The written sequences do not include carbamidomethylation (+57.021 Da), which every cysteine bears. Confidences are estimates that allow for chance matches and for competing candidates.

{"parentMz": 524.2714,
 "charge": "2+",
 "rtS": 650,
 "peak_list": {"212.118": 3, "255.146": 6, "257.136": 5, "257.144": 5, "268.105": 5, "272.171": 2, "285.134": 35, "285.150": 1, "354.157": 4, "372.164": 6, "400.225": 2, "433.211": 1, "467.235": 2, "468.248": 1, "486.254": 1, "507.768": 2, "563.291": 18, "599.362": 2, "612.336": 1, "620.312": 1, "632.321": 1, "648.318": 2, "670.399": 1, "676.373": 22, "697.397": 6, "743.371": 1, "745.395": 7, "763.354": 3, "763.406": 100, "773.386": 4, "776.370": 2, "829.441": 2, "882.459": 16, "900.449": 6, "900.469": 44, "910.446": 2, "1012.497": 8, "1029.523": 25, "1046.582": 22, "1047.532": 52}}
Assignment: FHSIYQPR [fair]; FHSLYQPR [speculative]
Precursor neutral mass: 1046.528 Da
Fragment matches, taking the likeliest candidate: 763.406 [y6], 1047.532 [parent], 900.469 [y7], 285.134 [b2], 676.373 [y5], 563.291 [y4], 882.459 [y7-18], 745.395 [y6-18], 372.164 [b3], 255.146 [y2-17], 257.136 [a2], 354.157 [b3-18], 272.171 [y2], 648.318 [b5], 400.225 [y3], 776.370 [b6], 467.235 [b4-18]

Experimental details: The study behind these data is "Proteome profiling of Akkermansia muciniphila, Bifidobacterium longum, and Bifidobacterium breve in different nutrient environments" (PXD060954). This sample is of Akkermansia muciniphila ATCC BAA-835 origin. Experimental condition: strain: ATCC BAA-835; treatment: monoculture; medium: BHI base medium; material: cell pellet; time: 24 h. Digest: trypsin. Instrument of acquisition: timsTOF Pro.